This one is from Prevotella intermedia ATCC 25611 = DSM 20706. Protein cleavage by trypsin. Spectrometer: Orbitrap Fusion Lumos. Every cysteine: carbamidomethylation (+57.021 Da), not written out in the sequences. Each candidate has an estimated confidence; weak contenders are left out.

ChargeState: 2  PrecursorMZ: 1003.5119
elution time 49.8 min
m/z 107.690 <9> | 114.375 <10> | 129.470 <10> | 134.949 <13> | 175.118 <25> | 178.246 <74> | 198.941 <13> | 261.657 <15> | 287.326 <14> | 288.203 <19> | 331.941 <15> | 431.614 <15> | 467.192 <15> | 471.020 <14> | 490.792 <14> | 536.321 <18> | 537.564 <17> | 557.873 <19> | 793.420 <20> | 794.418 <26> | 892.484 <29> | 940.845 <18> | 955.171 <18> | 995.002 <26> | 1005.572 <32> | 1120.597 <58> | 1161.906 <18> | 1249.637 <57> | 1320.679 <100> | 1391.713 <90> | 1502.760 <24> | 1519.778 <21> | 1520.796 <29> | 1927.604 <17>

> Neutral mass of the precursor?
In daltons, 2005.009, from (m/z − 1.00728) × 2.

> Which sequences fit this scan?
LTGNTQAAEDLVQETFLR
Posterior probability: 99%

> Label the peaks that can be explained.
y1+ (175.118), y2+ (288.203), y4+ (536.321), y6+ (793.420), y7+ (892.484), y8+ (1005.572), y9+ (1120.597), y10+ (1249.637), y11+ (1320.679), y12+ (1391.713), y13+ (1519.778), y13-NH3+ (1502.760), parent-NH3++ (995.002)